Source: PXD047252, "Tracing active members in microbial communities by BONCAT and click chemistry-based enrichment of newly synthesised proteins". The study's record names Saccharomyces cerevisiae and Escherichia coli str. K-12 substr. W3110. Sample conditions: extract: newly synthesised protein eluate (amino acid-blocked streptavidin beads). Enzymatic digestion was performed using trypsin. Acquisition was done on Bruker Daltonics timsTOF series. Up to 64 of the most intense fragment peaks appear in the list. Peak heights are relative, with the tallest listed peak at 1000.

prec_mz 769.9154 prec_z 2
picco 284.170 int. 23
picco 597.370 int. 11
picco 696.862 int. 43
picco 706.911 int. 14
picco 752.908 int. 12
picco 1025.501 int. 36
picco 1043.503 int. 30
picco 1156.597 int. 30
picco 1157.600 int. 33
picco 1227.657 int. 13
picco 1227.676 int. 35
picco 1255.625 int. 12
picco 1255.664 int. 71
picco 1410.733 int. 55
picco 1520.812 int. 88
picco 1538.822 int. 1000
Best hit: AIANDRDSVTLVHK (highly likely)
Molecular formula: C65H111N21O22
Calculated monoisotopic mass: 1537.8213 Da
Mass error: -3.3 ppm
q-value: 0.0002
Organism: Escherichia coli
Order not shown by the fragments: A1-V9
Ion assignments:
picco 284.170 int. 23 = y2+
picco 597.370 int. 11 = y5+
picco 696.862 int. 43 = b13++
picco 706.911 int. 14 = ?
picco 752.908 int. 12 = ?
picco 1025.501 int. 36 = b10-H2O+
picco 1043.503 int. 30 = b10+
picco 1156.597 int. 30 = b11+
picco 1157.600 int. 33 = b11+ isotope
picco 1227.657 int. 13 = a12+
picco 1227.676 int. 35 = ?
picco 1255.625 int. 12 = ?
picco 1255.664 int. 71 = b12+
picco 1410.733 int. 55 = ?
picco 1520.812 int. 88 = ?
picco 1538.822 int. 1000 = parent+